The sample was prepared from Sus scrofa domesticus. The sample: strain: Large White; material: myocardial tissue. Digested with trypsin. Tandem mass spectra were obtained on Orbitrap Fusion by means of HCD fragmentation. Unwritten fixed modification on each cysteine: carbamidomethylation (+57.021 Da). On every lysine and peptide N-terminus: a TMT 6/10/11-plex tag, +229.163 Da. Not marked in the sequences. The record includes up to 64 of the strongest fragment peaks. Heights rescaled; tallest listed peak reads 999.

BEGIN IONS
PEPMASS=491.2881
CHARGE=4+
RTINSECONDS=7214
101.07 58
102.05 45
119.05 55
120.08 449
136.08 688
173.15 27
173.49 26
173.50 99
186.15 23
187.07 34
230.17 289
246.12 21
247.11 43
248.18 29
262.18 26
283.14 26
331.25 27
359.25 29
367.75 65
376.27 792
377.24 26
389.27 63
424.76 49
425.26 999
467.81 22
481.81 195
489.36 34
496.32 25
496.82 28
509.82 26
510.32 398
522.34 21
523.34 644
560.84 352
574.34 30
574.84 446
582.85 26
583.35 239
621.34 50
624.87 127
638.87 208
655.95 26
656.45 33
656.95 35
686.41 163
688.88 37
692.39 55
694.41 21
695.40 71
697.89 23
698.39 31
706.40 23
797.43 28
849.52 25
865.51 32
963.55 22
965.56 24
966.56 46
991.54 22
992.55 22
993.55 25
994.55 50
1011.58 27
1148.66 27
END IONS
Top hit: FKDLGEQYFK - 99%
Elemental formula: C85[13C]12H147N16[15N]3O23
Calculated monoisotopic mass: 1961.1231 Da
Intensity explained: 73%
Backbone bonds with an ion: 9 of 9
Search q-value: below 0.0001
Identified fragments: 101.07 = imm(Q) | 102.05 = imm(E) | 120.08 = imm(F) | 136.08 = imm(Y) | 187.07 = internal-GE | 230.17 = whole tag | 262.18 = y(2)^2 | 359.25 = y(1)-NH3 | 367.75 = b(2)^2 | 376.27 = y(1) | 377.24 = b(1) | 425.26 = b(3)^2 | 481.81 = b(4)^2 | 510.32 = b(5)^2 | 523.34 = y(2) | 574.84 = b(6)^2 | 638.87 = b(7)^2 | 686.41 = y(3) | 797.43 = y(4)-NH3 | 849.52 = b(3) | 1148.66 = b(6)